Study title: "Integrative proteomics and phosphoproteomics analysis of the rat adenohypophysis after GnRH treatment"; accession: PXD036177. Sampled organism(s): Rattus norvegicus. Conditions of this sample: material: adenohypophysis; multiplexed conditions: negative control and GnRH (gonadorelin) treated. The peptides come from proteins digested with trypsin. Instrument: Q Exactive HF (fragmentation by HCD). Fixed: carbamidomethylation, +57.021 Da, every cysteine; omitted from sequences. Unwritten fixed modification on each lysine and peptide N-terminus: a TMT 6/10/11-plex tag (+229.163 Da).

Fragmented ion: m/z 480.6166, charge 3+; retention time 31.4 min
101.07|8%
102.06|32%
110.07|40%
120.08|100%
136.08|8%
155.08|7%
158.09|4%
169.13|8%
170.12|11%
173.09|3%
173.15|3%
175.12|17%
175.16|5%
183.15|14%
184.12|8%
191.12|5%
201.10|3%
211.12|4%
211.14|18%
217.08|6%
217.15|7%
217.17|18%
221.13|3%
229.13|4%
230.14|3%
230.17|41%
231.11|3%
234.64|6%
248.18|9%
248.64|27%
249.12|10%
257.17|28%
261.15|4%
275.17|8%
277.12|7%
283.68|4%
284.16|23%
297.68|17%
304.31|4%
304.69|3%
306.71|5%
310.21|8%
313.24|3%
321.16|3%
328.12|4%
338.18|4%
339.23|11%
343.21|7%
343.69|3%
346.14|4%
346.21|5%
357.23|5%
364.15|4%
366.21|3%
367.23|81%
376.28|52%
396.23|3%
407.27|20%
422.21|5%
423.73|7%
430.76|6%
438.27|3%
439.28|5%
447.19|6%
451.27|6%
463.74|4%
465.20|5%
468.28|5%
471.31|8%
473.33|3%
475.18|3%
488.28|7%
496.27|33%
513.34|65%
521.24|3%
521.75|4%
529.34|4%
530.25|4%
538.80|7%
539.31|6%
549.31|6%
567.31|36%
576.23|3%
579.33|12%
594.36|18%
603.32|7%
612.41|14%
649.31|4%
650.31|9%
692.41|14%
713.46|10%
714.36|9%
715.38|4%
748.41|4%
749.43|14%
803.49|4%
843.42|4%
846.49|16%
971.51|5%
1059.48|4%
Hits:
  HLNPGLQLYR	99%
Mods: only the fixed ones | Elemental formula: C63[13C]4H107N18[15N]O16 | Share of listed intensity explained: 29% | Backbone bonds with an ion: 8 of 9 | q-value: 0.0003 | Measured neutral mass: 1438.828 Da | Residues whose order the peaks leave open: L2-N3
Peak annotations:
mz,ion
175.12,y1
338.18,y2
451.27,y3
579.33,y4
692.41,y5
749.43,y6
846.49,y7
367.23,b1
184.12,b1^2+
594.36,b3
297.68,b3^2+
346.21,b4^2+
158.09,y1-17
321.16,y2-17
366.21,b5-17^2+
339.23,a1
396.23,internal-PGLQ
101.07,immonium Q
110.07,immonium H
136.08,immonium Y
230.17,intact tag